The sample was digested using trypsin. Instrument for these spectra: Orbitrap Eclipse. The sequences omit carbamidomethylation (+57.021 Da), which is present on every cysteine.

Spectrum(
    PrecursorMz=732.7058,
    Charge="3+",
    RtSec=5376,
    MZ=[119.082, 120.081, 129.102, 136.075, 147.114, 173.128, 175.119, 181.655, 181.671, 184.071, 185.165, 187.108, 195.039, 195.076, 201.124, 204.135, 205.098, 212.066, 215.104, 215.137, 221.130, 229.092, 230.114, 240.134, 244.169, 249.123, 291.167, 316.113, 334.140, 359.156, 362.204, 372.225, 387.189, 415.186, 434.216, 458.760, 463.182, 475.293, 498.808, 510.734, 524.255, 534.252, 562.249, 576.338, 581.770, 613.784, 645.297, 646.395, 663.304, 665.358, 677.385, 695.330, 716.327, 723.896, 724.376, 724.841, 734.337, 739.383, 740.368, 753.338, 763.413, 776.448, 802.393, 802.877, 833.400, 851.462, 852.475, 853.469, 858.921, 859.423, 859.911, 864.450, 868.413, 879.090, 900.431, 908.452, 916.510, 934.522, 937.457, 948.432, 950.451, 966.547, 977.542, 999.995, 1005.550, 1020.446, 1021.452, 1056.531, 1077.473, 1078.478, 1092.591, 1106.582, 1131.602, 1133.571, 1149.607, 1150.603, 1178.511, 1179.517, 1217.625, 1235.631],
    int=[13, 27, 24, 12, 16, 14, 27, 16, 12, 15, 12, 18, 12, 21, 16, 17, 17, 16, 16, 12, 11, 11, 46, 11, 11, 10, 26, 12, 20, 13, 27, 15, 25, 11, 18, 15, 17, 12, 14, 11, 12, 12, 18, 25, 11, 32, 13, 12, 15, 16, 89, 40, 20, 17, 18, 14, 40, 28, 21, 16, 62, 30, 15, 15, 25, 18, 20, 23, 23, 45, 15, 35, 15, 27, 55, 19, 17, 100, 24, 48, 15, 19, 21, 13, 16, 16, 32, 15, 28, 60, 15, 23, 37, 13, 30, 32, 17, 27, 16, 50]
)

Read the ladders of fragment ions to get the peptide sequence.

Neutral precursor mass: 2195.096 Da, from m/z 732.7058 at charge 3+.

Take water plus a proton (19.018) as the start and read the y series from the C-terminus:
y1 147.114: +128.096 = K
y2 204.135: +57.021 = G
y3 291.167: +87.032 = S
y4 362.204: +71.037 = A
y5 475.293: +113.089 = L/I
y6 576.338: +101.045 = T
y7 677.385: +101.047 = T
y8 776.448: +99.063 = V
y10 934.522: +158.074 = perhaps A + S, or G + T (order unknown)
y11 1005.550: +71.028 = A
y12 1092.591: +87.041 = S
y13 1149.607: +57.016 = G
Step from the final y ion to the whole peptide (MH+): 1046.50 = a gap (residues unknown)

Starting from a proton (1.007), the b series reads from the N-terminus:
b2 205.098: +204.091 = perhaps F + G (order unknown)
b3 334.140: +129.042 = E
b4 463.182: +129.042 = E
b5 562.249: +99.067 = V
b6 663.304: +101.055 = T
b7 734.337: +71.033 = A
b8 833.400: +99.063 = V
b9 948.432: +115.032 = D

Given the precursor mass, the b ion at 948.432 and the y ion at 1149.607 break bonds that are 99.07 apart: V

Together the steps give [gap 204.091]EEVTAVDVGSA[gap 158.074]VTTLASGK, with each open stretch written as its mass. Each L may be isoleucine.

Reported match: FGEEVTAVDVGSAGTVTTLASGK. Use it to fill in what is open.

FG weighs 204.090, for the gap of 204.091.
GT weighs 158.069, for the gap of 158.074.
The whole peptide comes to 2195.096 Da, against 2195.096 measured.

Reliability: 99%
Peak annotations: 147.114 (y1), 204.135 (y2), 291.167 (y3), 362.204 (y4), 475.293 (y5), 576.338 (y6), 677.385 (y7), 776.448 (y8), 934.522 (y10), 1005.550 (y11), 1092.591 (y12), 1149.607 (y13), 205.098 (b2), 334.140 (b3), 463.182 (b4), 562.249 (b5), 663.304 (b6), 734.337 (b7), 833.400 (b8), 948.432 (b9), 129.102 (y1-H2O), 187.108 (y2-NH3), 916.510 (y10-H2O), 458.760 (y10-H2O++), 1131.602 (y13-H2O), 645.297 (b6-H2O), 716.327 (b7-H2O), 230.114 (int(AGT)), 316.113 (int(GEE)), 359.156 (int(DVGS)), 387.189 (int(TAVD)), 415.186 (int(GEEV)), 120.081 (imm F), 1150.603 (y13 isotope)